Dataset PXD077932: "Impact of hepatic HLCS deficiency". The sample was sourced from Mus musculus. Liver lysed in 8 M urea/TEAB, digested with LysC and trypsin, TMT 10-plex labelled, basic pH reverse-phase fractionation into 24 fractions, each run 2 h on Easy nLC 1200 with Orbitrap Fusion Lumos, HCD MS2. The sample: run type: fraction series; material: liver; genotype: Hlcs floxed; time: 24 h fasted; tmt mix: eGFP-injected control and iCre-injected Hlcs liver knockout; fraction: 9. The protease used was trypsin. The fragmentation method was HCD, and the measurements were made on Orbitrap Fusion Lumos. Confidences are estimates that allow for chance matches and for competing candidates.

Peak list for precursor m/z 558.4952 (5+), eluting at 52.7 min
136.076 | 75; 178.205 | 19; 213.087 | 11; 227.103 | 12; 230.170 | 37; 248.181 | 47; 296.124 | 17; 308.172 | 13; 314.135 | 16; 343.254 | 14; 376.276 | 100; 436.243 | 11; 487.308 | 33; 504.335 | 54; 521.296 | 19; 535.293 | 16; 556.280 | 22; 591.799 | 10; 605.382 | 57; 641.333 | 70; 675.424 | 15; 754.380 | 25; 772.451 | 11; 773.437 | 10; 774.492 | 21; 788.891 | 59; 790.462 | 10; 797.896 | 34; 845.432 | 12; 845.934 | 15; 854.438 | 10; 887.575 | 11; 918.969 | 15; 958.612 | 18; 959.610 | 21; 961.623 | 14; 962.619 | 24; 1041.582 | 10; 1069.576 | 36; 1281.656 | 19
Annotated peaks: 376.276 y1; 504.335 y2; 605.382 y3; 790.462 y5; 1069.576 b7; 535.293 b7²⁺; 1281.656 b9; 641.333 b9²⁺; 754.380 b11²⁺; 797.896 b12²⁺; 854.438 b13²⁺; 487.308 y2-NH3; 772.451 y5-H2O; 773.437 y5-NH3; 788.891 b12-H2O²⁺; 845.432 b13-H2O²⁺; 1041.582 a7; 213.087 int. PD; 227.103 int. PE; 296.124 int. PES-H2O; 314.135 int. PES; 136.076 immonium Y; 230.170 intact tag; 845.934 b13-H2O²⁺ M+1
Call: [TMT6plex]-VAHFTFHPDPESLQYGQTQK[TMT6plex]
Estimated probability: 0.90
Modifications: a TMT 6/10/11-plex tag on the N-terminus and a TMT 6/10/11-plex tag on K20
Theoretical neutral mass: 2787.4386 Da
Share of listed intensity explained: 72%
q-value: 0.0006
From protein: 2-oxoisovalerate dehydrogenase subunit beta, mitochondrial (Bckdhb, Q6P3A8)
Position in protein: 49-68
Species: Mus musculus
Observed mass: 2787.440 Da